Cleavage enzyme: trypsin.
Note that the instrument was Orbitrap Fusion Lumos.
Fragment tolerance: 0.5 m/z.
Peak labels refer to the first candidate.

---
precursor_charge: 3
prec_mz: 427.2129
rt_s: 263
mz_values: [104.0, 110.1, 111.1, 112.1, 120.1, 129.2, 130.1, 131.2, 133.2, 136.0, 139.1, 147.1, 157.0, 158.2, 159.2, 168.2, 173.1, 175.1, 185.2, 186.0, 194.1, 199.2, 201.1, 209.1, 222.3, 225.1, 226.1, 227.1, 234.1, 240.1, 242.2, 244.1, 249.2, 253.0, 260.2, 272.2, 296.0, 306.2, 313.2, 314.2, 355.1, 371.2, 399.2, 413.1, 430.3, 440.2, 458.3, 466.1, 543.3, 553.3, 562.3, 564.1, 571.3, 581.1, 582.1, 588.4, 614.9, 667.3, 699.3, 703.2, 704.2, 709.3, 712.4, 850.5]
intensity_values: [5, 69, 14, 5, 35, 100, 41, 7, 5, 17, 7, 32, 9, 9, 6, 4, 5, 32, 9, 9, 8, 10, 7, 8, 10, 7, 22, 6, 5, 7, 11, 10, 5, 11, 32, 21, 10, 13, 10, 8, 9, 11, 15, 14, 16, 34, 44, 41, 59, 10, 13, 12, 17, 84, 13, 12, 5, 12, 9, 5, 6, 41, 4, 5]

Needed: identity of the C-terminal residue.
Arginine, written R.

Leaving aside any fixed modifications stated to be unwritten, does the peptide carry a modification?
Yes (carbamidomethylation on C8).

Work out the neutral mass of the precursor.
Mass (neutral) 1278.617 Da, computed as (m/z − 1.00728) × 3.

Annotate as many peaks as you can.
mz,ion
129.2,a1
581.1,y4
458.3,b4
466.1,y3
709.3,y5
440.2,b4-H2O
175.1,y1
272.2,b2
571.3,b5
430.3,a4
306.2,y2
582.1,y4 M+1
562.3,y9(2+)
371.2,b3
244.1,a2
157.0,y1-H2O
355.1,y5(2+)
699.3,b6
104.0,immonium M

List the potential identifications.
RDVSLKDC[Carbamidomethyl]MR - 99%

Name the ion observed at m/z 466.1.
The annotation at m/z 466.1 is y3, which stands for the last 3 residues (CMR), charge 1+.

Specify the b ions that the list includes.
b2, b3, b4, b5 and b6.

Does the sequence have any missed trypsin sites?
2, namely after R1 and K6.

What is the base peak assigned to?
m/z 129.2 = a1; the first residue (R), charge 1+, minus CO.